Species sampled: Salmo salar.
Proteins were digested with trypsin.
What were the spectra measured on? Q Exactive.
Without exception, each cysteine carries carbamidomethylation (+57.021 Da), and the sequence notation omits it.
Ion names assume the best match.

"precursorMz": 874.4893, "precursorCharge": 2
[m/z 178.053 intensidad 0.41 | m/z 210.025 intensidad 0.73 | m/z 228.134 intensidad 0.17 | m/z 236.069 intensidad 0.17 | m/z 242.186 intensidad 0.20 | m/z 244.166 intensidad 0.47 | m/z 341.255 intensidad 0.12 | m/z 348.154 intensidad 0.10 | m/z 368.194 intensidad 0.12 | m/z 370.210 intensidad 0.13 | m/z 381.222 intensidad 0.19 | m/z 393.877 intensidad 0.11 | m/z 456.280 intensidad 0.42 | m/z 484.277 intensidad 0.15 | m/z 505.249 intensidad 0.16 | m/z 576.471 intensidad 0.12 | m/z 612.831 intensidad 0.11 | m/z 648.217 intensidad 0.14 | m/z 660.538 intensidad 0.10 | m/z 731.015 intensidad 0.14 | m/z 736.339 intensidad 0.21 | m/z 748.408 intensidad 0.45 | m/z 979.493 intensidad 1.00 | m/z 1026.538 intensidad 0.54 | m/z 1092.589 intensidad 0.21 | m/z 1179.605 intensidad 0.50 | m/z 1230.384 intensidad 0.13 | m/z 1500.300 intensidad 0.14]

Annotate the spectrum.
m/z 242.186: b(2)
m/z 244.166: y(2)
m/z 341.255: b(3)
m/z 368.194: PAAQ internal
m/z 381.222: y(3)
m/z 456.280: b(4)
m/z 505.249: PAAQH internal
m/z 748.408: y(7)
m/z 979.493: y(10)
m/z 1092.589: y(11)
m/z 1179.605: y(12)

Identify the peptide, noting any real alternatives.
LKVDLSLGSSPAAQHPK
Estimated probability: 0.99